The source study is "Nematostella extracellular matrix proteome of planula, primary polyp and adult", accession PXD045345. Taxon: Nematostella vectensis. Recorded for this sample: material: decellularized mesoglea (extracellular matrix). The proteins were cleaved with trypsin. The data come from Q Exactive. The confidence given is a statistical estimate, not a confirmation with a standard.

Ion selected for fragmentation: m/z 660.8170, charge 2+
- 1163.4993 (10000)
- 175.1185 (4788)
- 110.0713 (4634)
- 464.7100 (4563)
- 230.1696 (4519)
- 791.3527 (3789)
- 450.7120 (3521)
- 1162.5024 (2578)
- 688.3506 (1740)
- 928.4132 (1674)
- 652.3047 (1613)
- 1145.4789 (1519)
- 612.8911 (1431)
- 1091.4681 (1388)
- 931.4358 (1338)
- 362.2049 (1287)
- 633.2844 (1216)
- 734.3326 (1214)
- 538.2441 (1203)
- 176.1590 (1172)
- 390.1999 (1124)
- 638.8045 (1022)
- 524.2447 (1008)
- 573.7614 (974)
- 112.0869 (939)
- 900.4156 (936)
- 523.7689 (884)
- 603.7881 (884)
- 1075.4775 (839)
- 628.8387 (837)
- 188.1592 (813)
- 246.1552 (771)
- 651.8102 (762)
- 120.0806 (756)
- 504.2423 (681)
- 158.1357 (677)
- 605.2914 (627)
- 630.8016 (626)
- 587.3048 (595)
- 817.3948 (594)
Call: (+229.16)-C(+57.02)NETGHFAR 0.99
Precursor mass error: -3.7 ppm
Species: Nematostella vectensis
Measured neutral mass: 1319.619 Da
Order not fixed by the main ion series: none
Labelled peaks:
175.1185 → y1
110.0713 → imm. H
464.7100 → b6++
230.1696 → tag ion
791.3527 → b5
688.3506 → y6
928.4132 → b6
652.3047 → prec-NH3++
931.4358 → y8
362.2049 → a1
633.2844 → b3
734.3326 → b4
538.2441 → b7++
390.1999 → b1
573.7614 → b8++
112.0869 → imm. R-NH3
900.4156 → a6
1075.4775 → b7
246.1552 → y2
651.8102 → prec-H2O++
120.0806 → imm. F
504.2423 → b2
605.2914 → a3
587.3048 → y5
817.3948 → y7